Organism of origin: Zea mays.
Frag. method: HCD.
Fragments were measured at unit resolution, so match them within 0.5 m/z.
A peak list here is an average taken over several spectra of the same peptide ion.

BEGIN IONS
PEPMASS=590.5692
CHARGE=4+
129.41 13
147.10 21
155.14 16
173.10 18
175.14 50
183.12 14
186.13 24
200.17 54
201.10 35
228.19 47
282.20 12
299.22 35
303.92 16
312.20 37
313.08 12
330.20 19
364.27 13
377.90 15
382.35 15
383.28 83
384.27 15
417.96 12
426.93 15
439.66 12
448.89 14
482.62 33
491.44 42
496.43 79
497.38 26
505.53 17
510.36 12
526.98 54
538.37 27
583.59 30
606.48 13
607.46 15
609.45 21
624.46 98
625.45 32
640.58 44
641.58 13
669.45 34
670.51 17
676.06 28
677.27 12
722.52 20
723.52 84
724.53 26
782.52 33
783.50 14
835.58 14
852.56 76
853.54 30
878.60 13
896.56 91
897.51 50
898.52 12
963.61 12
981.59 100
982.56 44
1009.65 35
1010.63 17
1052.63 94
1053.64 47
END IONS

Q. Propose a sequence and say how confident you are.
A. SSILHMLNLANLAEEVQIAHR - confident

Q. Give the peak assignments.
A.
m/z 981.59: y8
m/z 624.46: y5
m/z 1052.63: y9
m/z 896.56: b8
m/z 723.52: y6
m/z 383.28: y3
m/z 496.43: y4
m/z 852.56: y7
m/z 526.98: y14 3+ or y9 2+
m/z 175.14: b2 or y1
m/z 897.51: b8 isotope
m/z 1053.64: y9 isotope
m/z 640.58: y11 2+
m/z 982.56: y8 isotope
m/z 491.44: y8 2+
m/z 312.20: y2
m/z 1009.65: b9
m/z 669.45: b6
m/z 782.52: b7
m/z 625.45: y5 isotope
m/z 583.59: y10 2+
m/z 853.54: y7 isotope
m/z 676.06: y12 2+
m/z 538.37: b5
m/z 497.38: y4 isotope
m/z 724.53: y6 isotope
m/z 147.10: a2
m/z 670.51: b6 isotope
m/z 1010.63: b9 isotope
m/z 505.53: b9 2+
m/z 384.27: y3 isotope
m/z 426.93: y7 2+
m/z 607.46: y5-NH3
m/z 448.89: b8 2+
m/z 783.50: b7 isotope
m/z 606.48: y5-H2O
m/z 878.60: b8-H2O
m/z 510.36: a5
m/z 963.61: y8-H2O

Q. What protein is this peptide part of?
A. Phosphoenolpyruvate carboxylase 1 (PEP1, P04711), residues 100 to 120.